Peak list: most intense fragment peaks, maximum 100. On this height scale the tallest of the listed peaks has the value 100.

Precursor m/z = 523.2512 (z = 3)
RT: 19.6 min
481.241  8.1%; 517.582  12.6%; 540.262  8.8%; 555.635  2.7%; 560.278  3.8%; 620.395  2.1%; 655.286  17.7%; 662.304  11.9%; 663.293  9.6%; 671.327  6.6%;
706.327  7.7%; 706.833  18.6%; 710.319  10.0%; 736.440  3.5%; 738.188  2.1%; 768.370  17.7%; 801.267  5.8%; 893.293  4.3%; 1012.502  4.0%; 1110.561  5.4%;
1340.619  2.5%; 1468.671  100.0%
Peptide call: VGADDVDKIDMAYR
ID confidence: 99%
Elemental formula: C66H106N18O24S
Intensity explained: 60%
Cleavages seen: 7 of 13
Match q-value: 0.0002
Measured neutral mass: 1566.732 Da
Stretches of unproven order: V6-K8, M11-R14
What each peak is: y_4 540.262, y_5 655.286, y_12²⁺ 706.327, y_6 768.370, y_9 1110.561, y_11 1340.619, y_13 1468.671

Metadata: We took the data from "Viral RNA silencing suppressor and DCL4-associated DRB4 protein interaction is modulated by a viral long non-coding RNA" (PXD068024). The biological material was derived from Nicotiana benthamiana. The study searches for host protein partners of the beet necrotic yellow vein virus silencing suppressor p14 in Nicotiana benthamiana leaves. Partners were captured by anti-Flag immunoprecipitation of transiently expressed Flag-p14 (against untagged p14) and by TurboID proximity labelling of TurboID-EYFP-p14 (against TurboID-EYFP), three biological replicates per construct, followed by LC-MS/MS. Cleavage enzyme: trypsin.